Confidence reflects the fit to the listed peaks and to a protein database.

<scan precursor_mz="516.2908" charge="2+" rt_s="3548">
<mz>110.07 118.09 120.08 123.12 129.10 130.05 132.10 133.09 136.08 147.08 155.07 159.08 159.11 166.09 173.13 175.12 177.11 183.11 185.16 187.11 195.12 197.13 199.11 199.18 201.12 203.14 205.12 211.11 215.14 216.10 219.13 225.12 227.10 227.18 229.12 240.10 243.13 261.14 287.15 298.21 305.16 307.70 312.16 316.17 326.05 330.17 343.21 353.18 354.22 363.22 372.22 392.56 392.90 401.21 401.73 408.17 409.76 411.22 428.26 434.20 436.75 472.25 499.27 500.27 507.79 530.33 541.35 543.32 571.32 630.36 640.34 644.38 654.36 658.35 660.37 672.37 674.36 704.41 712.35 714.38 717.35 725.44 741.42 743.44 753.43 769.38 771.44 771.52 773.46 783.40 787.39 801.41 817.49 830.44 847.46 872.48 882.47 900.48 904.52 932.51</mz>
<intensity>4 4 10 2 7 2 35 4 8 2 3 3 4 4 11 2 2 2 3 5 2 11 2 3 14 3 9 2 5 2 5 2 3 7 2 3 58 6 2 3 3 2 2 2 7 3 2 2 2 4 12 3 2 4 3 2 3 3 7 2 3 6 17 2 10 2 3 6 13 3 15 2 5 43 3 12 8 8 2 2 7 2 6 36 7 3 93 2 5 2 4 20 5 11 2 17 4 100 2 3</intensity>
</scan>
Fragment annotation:
132.10 → y1
159.11 → a2
173.13 → internal SL-CO
183.11 → internal SL-H2O
187.11 → b2
201.12 → internal SL
211.11 → internal EV-H2O
229.12 → internal EV
243.13 → y2-H2O
261.14 → y2
312.16 → internal SLE-H2O
330.17 → internal SLE
343.21 → b3
472.25 → b4
543.32 → a5
571.32 → b5
630.36 → a6
640.34 → b6-H2O
658.35 → b6
743.44 → a7
753.43 → b7-H2O
771.44 → b7
872.48 → a8
882.47 → b8-H2O
900.48 → b8
932.51 → y8
Candidate sequences: {"VSREVSLEL": 0.99}
Mods: none; Formula: C44H78N12O16; Matched intensity: 60%; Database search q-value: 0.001; Protein match: Protein TASOR 2 (TASOR2, Q5VWN6); Residues: 1267-1275; Order taken from the database: none

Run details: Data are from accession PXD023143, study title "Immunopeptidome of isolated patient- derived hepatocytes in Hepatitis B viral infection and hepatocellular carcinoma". The sample comes from Homo sapiens. Experimental condition: extract: HLA-I bound peptides (immunoprecipitation). Proteolytic digestion was not part of the sample preparation. Instrument used: Orbitrap Fusion Lumos. Fragmentation used: HCD.